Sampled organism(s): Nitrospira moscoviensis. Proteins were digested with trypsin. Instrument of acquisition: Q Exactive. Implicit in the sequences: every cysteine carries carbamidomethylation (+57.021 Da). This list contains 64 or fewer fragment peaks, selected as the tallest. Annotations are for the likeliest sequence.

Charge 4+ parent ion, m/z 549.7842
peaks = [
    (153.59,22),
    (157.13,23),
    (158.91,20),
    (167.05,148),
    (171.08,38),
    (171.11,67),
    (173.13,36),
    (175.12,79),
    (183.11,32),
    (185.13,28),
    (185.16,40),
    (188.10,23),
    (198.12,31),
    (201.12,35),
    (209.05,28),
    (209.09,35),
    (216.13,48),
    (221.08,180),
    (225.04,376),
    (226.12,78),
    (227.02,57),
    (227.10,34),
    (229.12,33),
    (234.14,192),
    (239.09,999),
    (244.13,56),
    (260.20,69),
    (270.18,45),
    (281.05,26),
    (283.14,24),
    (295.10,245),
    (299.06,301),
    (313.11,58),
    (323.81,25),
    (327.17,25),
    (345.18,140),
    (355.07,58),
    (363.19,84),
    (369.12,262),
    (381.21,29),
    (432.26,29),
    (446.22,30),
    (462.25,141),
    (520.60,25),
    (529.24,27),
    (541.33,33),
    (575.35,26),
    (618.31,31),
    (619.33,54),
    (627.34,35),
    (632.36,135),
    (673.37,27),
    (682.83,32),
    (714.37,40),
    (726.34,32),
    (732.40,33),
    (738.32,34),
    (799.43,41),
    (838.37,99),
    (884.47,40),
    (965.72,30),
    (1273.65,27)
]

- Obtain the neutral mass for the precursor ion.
  Mass (neutral) 2195.108 Da, computed as (m/z − 1.00728) × 4.

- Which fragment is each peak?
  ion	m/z
y2	234.14
y3	363.19
y4	462.25
y5	575.35
y6	632.36
y12++	673.37
b2	244.13
b3	345.18
b4	446.22
b6	738.32
b10++	618.31
b11++	682.83
b12++	726.34
b2-H2O	226.12
b2-NH3	227.10
b3-H2O	327.17
a2	216.13
internal-GLV	270.18

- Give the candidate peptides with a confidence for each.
  DKTTYEIMRPESIGLVESK
How sure: 99%